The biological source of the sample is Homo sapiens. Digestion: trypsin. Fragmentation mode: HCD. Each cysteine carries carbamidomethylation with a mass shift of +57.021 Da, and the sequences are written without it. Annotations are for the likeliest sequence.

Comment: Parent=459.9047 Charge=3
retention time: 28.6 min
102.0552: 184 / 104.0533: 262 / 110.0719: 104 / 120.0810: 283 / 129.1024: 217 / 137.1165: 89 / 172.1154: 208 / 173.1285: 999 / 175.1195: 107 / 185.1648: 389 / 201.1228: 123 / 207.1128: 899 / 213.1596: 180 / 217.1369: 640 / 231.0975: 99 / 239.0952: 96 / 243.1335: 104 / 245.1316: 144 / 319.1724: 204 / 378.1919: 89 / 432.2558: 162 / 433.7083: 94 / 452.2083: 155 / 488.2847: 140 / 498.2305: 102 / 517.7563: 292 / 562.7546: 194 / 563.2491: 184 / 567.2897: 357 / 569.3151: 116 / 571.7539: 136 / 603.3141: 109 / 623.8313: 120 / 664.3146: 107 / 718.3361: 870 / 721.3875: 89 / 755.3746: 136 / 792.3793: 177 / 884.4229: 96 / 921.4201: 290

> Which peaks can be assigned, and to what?
y1 +R at 175.1195; y5 at 664.3146; y6 +Q at 792.3793; y7 +E at 921.4201; y8++ +I at 517.7563; y9++ +V at 567.2897; y10++ +L at 623.8313; b2 +ML at 245.1316; y7-H2O++ at 452.2083; a2 at 217.1369; imm(E) at 102.0552; imm(M) at 104.0533

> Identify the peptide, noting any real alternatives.
MLVIEQCKNSR 0.99
Looks chimeric with: SFEEEGEHLGSR (3+), giving y3 at 319.1724; y4 at 432.2558; y5 at 569.3151; y7 at 755.3746; y8 at 884.4229